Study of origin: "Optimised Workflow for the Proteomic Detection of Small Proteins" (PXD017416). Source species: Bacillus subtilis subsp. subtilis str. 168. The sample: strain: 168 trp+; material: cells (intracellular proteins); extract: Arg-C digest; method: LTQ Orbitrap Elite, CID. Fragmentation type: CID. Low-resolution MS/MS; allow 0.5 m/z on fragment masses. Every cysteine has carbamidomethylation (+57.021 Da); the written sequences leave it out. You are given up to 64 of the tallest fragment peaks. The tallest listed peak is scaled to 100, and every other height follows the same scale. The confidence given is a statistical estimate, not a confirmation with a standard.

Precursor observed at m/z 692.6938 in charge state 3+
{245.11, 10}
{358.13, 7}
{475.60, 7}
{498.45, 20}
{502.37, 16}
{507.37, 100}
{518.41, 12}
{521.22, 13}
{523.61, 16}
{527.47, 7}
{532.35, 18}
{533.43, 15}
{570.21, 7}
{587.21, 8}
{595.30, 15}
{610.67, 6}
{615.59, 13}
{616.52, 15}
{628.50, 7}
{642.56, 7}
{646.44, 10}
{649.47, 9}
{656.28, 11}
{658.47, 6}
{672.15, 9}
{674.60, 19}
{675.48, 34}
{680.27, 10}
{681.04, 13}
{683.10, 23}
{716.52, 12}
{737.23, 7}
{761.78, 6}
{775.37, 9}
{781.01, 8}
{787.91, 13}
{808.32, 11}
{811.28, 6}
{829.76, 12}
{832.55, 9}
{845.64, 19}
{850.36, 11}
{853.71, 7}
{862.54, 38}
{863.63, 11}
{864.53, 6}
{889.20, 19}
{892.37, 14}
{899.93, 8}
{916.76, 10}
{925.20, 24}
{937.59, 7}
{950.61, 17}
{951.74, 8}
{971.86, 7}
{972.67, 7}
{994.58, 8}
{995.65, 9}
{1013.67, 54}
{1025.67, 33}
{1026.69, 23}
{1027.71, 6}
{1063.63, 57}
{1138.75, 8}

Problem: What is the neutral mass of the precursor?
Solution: The value is 2075.060 Da, the product of (m/z − 1.00728) and 3.

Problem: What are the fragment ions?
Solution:
m/z 498.45: y9-H2O++
m/z 502.37: y4+
m/z 507.37: y9++
m/z 523.61: b9-H2O++
m/z 532.35: b9++
m/z 615.59: y5+
m/z 616.52: b11++
m/z 672.15: b12-H2O++
m/z 681.04: b12++
m/z 716.52: y6+
m/z 787.91: b14++
m/z 845.64: y7+
m/z 916.76: y8+
m/z 950.61: b8+
m/z 995.65: y9-H2O+
m/z 1013.67: y9+
m/z 1063.63: b9+

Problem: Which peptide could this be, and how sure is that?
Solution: AYNKTGEWLPAETLDVIR
Probability correct: 99%
Not ruled out: none in contention

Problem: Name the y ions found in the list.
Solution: y4, y5, y6, y7, y8 and y9.